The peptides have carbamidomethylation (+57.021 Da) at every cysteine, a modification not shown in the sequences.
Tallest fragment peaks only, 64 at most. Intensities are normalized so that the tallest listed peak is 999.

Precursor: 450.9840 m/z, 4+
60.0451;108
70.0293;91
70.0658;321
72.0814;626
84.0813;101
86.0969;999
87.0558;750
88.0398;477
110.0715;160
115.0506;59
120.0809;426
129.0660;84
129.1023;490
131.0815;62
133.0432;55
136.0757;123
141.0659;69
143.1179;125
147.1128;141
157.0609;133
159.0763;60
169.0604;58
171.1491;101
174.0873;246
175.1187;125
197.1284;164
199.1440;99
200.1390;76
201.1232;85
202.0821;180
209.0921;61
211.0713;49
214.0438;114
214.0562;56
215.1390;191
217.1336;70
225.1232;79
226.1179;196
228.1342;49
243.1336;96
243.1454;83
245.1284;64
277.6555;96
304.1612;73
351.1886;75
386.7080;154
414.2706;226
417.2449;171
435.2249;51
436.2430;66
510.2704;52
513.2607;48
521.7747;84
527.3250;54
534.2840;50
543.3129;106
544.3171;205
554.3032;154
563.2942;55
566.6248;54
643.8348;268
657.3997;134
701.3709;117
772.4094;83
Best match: NSANKPFGNVAFHLER
Match confidence: high
Mods: none
Calculated mass: 1799.9067 Da
Error: +0.1 ppm
Bond coverage: 11 of 15
Protein: Nudix hydrolase domain-containing protein (CNAG_01900, J9VXG0)
Residues: 151-166
Organism: Cryptococcus neoformans
Precursor neutral mass: 1799.907 Da
Stretches of unproven order: N1-S2, N4-K5, P6-F7, G8-N9
What each peak is:
m/z 175.1187: y1
m/z 304.1612: y2
m/z 417.2449: y3
m/z 554.3032: y4
m/z 277.6555: y4(2+)
m/z 701.3709: y5
m/z 351.1886: y5(2+)
m/z 772.4094: y6
m/z 386.7080: y6(2+)
m/z 436.2430: y7(2+)
m/z 521.7747: y9(2+)
m/z 643.8348: y11(2+)
m/z 510.2704: y13(3+)
m/z 202.0821: b2
m/z 513.2607: y9-NH3(2+)
m/z 87.0558: a1
m/z 174.0873: a2
m/z 131.0815: internal SA-CO
m/z 141.0659: internal SA-H2O
m/z 159.0763: internal SA
m/z 215.1390: internal LE-CO
m/z 217.1336: internal PF-CO
m/z 225.1232: internal LE-H2O
m/z 243.1336: internal LE
m/z 243.1454: internal NK
m/z 245.1284: internal PF
m/z 60.0451: imm(S)
m/z 70.0658: imm(P)
m/z 72.0814: imm(V)
m/z 84.0813: imm(K-NH3)
m/z 86.0969: imm(L/I)
m/z 110.0715: imm(H)
m/z 120.0809: imm(F)

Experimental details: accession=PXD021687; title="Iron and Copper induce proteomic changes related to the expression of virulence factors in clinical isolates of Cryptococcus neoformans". The sample derives from Cryptococcus neoformans VNI. Recorded for this sample: strain: clinical isolate 2807 (VNI); material: cytoplasmic protein extract of yeast cells; medium: minimal medium. Proteins were cut into peptides with trypsin. Mass spectrometer used: Q Exactive HF.